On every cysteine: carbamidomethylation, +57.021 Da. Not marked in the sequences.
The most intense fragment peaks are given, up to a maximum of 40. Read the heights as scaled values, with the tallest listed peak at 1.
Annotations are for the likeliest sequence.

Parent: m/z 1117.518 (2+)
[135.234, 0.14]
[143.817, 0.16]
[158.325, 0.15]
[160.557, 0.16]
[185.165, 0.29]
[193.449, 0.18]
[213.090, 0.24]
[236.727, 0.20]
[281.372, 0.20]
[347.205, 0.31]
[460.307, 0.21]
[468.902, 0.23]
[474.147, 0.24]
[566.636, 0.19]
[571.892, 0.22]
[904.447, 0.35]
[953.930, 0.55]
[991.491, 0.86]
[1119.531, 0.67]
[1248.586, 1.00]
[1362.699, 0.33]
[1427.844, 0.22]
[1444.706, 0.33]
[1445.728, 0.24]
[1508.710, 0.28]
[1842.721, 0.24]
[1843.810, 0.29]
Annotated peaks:
347.205,y3
904.447,y7
991.491,y8
1119.531,y9
1248.586,y10
1508.710,y12
953.930,y16^2
1444.706,y12-CH4SO
185.165,a2
213.090,int. DP
Putative IDs:
1. LVDPDGEM[+15.9949]LEQSWEEIATR (90%)
Modified residues: oxidation on M8
Share of listed intensity explained: 58%
Cleavages seen: 7 of 18
Protein match: Phosphoacetylglucosamine mutase (LOC113495499, A0A7E5VP73)

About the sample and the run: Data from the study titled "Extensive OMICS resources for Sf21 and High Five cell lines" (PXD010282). Organisms in this study: Spodoptera frugiperda and Trichoplusia ni. Sample conditions: strain: High Five; material: cells; extract: tryptic peptides, high pH reversed-phase prefractionated; method: MaxQuant Andromeda peak list, HCD FTMS. The peptides result from digestion with trypsin. Fragment peaks have been charge-reduced to 1+ wherever their charge could be determined.